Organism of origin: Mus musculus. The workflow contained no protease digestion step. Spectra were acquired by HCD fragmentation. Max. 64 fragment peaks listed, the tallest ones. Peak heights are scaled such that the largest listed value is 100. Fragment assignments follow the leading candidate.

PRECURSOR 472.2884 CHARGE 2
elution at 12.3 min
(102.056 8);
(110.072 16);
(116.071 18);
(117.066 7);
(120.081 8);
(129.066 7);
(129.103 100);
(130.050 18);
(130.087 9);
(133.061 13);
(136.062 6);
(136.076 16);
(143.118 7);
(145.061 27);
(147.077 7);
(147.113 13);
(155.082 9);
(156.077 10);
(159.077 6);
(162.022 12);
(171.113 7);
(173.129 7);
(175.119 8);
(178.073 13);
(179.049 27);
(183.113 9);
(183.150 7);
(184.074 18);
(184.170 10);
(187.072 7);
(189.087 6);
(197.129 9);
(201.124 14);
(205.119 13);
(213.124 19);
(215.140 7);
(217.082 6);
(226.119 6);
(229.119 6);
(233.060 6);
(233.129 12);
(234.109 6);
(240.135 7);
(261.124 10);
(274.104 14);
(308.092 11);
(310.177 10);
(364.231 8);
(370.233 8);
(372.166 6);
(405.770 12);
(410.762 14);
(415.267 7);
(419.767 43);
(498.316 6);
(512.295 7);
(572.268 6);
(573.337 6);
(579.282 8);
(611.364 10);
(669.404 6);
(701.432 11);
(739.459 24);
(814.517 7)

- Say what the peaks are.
  y2 +VS 205.12
b2 +AG 129.07
b5 +LNR 512.30
b6 +V 611.36
b7 +K 739.46
b7^2 370.23
b8^2 +V 419.77
b8-H2O^2 410.76

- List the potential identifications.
  AGLNRVKVS (prob. 98%)

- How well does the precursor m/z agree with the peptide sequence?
  Calculated m/z 472.2878 implies an error of +1.3 ppm.

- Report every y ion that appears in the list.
  y2.

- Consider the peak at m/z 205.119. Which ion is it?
  m/z 205.119 is y2: the last 2 residues (VS), charge 1+.

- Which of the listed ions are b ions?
  b2, b5, b6, b7 and b8.